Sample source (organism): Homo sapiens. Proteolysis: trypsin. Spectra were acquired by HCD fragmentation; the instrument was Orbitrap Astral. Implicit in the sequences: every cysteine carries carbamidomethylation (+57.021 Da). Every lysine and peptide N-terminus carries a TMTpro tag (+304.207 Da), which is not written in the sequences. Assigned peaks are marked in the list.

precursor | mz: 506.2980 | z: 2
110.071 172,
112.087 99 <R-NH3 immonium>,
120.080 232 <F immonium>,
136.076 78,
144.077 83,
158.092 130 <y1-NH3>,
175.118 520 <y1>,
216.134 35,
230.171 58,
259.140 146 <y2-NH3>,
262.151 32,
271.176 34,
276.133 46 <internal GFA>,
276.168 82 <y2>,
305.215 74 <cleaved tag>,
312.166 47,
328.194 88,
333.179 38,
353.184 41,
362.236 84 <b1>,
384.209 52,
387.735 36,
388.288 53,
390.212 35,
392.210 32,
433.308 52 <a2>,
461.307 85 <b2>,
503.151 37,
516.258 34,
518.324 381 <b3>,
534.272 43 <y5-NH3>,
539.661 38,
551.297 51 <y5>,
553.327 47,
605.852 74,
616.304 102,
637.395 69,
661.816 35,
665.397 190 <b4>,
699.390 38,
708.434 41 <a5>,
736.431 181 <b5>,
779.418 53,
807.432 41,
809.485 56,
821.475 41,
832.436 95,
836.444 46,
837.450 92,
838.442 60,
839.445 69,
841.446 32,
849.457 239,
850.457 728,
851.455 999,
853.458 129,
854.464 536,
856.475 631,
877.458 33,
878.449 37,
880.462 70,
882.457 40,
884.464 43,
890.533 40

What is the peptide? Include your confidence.
GVGFATR
Chance of being right: 98%
Also possible: n/a

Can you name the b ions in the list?
b1, b2, b3, b4 and b5.

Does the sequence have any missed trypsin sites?
No, none.

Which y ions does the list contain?
y1, y2 and y5.